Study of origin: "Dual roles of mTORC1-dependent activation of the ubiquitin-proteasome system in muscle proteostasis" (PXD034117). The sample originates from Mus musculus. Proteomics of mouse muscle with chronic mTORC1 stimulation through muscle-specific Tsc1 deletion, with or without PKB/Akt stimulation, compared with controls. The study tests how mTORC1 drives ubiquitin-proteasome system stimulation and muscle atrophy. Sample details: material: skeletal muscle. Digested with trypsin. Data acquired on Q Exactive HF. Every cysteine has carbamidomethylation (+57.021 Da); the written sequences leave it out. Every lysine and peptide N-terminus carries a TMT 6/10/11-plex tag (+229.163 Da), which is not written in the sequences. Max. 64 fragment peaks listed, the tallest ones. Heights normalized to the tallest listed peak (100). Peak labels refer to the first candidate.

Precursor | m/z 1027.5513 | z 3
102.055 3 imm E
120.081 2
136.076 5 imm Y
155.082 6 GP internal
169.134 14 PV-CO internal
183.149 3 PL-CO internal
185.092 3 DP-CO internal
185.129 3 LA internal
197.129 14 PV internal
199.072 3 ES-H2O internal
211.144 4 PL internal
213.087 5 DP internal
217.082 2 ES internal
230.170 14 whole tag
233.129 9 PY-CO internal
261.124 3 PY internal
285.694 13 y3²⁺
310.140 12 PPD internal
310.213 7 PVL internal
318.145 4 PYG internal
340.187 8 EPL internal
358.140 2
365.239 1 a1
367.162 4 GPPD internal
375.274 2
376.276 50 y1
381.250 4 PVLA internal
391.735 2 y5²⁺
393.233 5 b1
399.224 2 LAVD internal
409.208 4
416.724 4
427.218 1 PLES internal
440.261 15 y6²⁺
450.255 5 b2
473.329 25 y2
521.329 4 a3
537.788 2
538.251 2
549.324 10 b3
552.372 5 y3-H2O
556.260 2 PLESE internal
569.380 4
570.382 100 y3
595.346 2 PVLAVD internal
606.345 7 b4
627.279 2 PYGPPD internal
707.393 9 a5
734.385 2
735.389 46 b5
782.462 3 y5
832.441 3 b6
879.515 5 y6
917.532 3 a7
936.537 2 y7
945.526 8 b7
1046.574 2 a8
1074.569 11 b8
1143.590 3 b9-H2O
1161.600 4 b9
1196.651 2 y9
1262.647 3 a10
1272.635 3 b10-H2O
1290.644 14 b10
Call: YGVGEPLESEPVLAVDPYGPPDPPK - 99%
Modified residues: only the fixed ones
Elemental formula: C137[13C]8H220N28[15N]2O43
Precursor mass error: +5.2 ppm
Backbone bonds with an ion: 17 of 24
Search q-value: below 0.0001
Protein match: Titin (Ttn, A2ASS6)
Protein positions: 23424-23448
Neutral mass: 3079.632 Da
Order not fixed by the main ion series: P11-D16, P17-Y18, P21-D22